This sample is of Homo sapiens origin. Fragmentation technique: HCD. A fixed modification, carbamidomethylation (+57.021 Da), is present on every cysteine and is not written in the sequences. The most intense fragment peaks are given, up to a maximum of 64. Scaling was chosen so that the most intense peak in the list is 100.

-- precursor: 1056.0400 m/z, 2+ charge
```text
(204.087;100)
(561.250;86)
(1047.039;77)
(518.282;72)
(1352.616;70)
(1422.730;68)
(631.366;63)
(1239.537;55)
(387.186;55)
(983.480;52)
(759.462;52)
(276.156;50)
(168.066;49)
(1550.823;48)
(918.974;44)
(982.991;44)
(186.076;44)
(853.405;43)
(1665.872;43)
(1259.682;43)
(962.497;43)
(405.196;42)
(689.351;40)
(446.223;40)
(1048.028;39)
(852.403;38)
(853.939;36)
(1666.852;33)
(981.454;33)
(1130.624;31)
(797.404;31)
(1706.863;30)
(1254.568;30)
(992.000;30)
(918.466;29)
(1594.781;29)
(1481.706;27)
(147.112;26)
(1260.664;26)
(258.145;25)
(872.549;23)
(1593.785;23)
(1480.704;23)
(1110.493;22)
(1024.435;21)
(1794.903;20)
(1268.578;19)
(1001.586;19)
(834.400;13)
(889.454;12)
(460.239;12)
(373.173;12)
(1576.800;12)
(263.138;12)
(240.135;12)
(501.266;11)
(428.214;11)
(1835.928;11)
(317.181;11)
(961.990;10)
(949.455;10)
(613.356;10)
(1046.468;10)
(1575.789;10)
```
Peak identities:
y1: 147.112
y2-H2O: 258.145
y2: 276.156
b3: 317.181
int. KED: 373.173
y3-H2O: 387.186
y3: 405.196
b4-H2O: 428.214
b4: 446.223
int. KEDK: 501.266
y4: 518.282
b5: 561.250
y5-H2O: 613.356
y5: 631.366
b6: 689.351
y6: 759.462
b13++: 797.404
b7-H2O: 834.400
b7: 852.403
b14++: 853.939
y7: 872.549
y14-NH3++: 889.454
b15++: 918.466
b15++ M+1: 918.974
y15++: 961.990
b8: 981.454
b16++: 982.991
y8: 1001.586
precursor-H2O++: 1047.039
b9: 1110.493
y9: 1130.624
b10: 1239.537
y10: 1259.682
b11: 1352.616
y11: 1422.730
b12: 1480.704
b12 M+1: 1481.706
y12: 1550.823
b13-H2O: 1575.789
b13-NH3: 1576.800
b13: 1593.785
b13 M+1: 1594.781
y13: 1665.872
b14: 1706.863
y14: 1794.903
b15: 1835.928
Suggested sequence: STKEDKYEEEIKLLEEK
Reliability: 0.99
Formula: C92H151N21O35 | Matched intensity: 73% | Cleavages seen: 15 of 16 | Order not fixed by the main ion series: S1-T2